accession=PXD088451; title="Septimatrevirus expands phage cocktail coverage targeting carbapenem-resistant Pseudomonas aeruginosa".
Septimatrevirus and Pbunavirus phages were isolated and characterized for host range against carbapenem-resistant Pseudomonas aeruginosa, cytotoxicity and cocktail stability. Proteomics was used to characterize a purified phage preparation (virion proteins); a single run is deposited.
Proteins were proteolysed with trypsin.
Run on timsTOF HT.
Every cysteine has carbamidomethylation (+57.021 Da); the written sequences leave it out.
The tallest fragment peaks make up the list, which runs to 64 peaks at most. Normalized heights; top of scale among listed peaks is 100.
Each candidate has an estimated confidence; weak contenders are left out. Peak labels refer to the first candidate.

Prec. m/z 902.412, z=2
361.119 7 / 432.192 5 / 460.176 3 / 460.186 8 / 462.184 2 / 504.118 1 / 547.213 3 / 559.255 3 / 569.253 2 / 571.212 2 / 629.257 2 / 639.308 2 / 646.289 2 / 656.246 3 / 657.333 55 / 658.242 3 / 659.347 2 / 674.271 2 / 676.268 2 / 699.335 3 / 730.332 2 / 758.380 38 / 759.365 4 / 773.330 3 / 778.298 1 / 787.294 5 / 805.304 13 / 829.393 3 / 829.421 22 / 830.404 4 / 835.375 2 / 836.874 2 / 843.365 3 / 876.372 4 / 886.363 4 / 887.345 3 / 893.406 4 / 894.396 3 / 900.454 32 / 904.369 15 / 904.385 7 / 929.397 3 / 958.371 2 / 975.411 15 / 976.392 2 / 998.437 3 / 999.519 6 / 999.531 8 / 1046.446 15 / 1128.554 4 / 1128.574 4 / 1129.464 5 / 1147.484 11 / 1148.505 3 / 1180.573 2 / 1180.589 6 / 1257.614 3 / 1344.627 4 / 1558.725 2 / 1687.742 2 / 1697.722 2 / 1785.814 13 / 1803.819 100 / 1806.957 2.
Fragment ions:
657.333	y6
758.380	y7 +T
829.421	y8 +A
900.454	y9 +A
999.519	y10 +V
1128.574	y11 +E
1257.614	y12 +E
1344.627	y13 +S
1558.725	y15 +DV
361.119	b3 +MND
460.186	b4 +V
547.213	b5 +S
676.268	b6 +E
805.304	b7 +E
904.369	b8 +V
975.411	b9 +A
1046.446	b10 +A
1147.484	b11 +T
658.242	b6-H2O
787.294	b7-H2O
886.363	b8-H2O
887.345	b8-NH3
958.371	b9-NH3
1129.464	b11-H2O
432.192	a4
876.372	a8
893.406	p-H2O++
1803.819	p
Possible peptides:
* MNDVSEEVAATPGQEAR 0.99
Modified residues: none
Chemical formula: C72H118N22O30S
Monoisotopic mass: 1802.8105 Da
Share of listed intensity explained: 78%
Bonds covered: 10 of 16
Neutral mass: 1802.809 Da
Residues the ladder does not order: M1-N2, P12-R17